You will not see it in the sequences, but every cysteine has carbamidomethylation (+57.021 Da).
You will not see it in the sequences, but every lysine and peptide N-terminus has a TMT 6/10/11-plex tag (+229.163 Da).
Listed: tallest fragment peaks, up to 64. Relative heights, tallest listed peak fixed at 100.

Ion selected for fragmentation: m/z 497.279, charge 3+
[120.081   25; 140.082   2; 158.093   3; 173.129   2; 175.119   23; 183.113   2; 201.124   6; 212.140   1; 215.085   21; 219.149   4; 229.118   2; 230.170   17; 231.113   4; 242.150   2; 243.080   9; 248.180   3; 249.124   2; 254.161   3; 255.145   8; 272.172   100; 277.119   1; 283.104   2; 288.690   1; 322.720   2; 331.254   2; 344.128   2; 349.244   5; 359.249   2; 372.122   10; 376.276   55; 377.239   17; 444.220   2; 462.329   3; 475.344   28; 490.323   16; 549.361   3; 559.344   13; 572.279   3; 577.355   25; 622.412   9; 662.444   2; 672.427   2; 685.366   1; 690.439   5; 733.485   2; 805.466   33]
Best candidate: FLSLDLQGDPR
Probability: 99%
Alternative assignments: n/a
Molecular formula: C64[13C]4H109N16[15N]O20 | From protein: Liver carboxylesterase 1 (CES1, P23141) | Residues: 303-313 | Protein's organism: Homo sapiens | Precursor neutral mass: 1488.815 Da | Stretches of unproven order: G8-D9
Ion assignments:
[120.081   25 (imm(F)); 140.082   2 (none); 158.093   3 (y1-17); 173.129   2 (int LS-28); 175.119   23 (y1); 183.113   2 (int LS-18); 201.124   6 (int LS); 212.140   1 (none); 215.085   21 (none); 219.149   4 (none); 229.118   2 (int LD); 230.170   17 (tag ion); 231.113   4 (none); 242.150   2 (int LQ); 243.080   9 (none); 248.180   3 (none); 249.124   2 (none); 254.161   3 (y2-18); 255.145   8 (y2-17); 272.172   100 (y2); 277.119   1 (none); 283.104   2 (none); 288.690   1 (none); 322.720   2 (none); 331.254   2 (none); 344.128   2 (none); 349.244   5 (a1); 359.249   2 (none); 372.122   10 (none); 376.276   55 (none); 377.239   17 (b1); 444.220   2 (y4); 462.329   3 (a2); 475.344   28 (none); 490.323   16 (b2); 549.361   3 (a3); 559.344   13 (b3-18); 572.279   3 (y5); 577.355   25 (b3); 622.412   9 (none); 662.444   2 (a4); 672.427   2 (b4-18); 685.366   1 (y6); 690.439   5 (b4); 733.485   2 (none); 805.466   33 (b5)]

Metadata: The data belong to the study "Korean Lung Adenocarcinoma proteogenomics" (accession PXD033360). The sample comes from Homo sapiens. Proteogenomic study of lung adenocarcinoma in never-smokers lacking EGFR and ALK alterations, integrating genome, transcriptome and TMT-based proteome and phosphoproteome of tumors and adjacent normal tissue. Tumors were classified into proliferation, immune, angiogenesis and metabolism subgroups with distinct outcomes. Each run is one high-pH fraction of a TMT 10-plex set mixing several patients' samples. Conditions of this sample: material: lung tissue; clinical group: never-smoker lung adenocarcinoma without EGFR or ALK alteration; extract: tryptic peptides, high-pH reversed-phase fraction, global proteome; fraction: 14. Protease for the digest: trypsin. Setup: Q Exactive, HCD.